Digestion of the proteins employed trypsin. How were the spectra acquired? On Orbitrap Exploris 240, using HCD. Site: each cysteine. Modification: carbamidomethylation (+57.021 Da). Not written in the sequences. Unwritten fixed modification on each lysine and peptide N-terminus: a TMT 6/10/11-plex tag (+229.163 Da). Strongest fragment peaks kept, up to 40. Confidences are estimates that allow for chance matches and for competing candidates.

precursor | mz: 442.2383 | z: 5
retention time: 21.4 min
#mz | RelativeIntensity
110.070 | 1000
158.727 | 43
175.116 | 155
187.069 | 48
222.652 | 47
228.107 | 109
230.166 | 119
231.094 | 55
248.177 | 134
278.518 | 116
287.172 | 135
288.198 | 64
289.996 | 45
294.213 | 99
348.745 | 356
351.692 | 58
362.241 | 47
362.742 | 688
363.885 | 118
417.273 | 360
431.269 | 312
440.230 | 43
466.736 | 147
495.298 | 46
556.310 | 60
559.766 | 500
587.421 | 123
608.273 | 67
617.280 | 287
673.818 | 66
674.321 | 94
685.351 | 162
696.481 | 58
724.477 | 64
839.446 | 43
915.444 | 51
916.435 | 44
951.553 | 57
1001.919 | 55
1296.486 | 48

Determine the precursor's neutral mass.
Subtract 1.00728 from the m/z and multiply the result by 5: 2206.155 Da.

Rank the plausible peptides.
  KHHLDGETEEERIR [confident, 99%]

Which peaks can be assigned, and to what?
175.116 → y1
288.198 → y2
222.652 → y3^2
287.172 → y4^2
351.692 → y5^2
466.736 → y7^2
559.766 → y9^2
617.280 → y10^2
673.818 → y11^2
587.421 → b1
294.213 → b1^2
724.477 → b2
362.742 → b2^2
431.269 → b3^2
363.885 → b5^3
556.310 → y4-17
685.351 → y5-17
915.444 → y7-17
608.273 → y10-18^2
696.481 → a2
187.069 → internal-GE
231.094 → internal-ET
110.070 → imm. H
230.166 → cleaved tag
674.321 → y11^2 isotope

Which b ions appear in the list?
b1, b2, b3 and b5.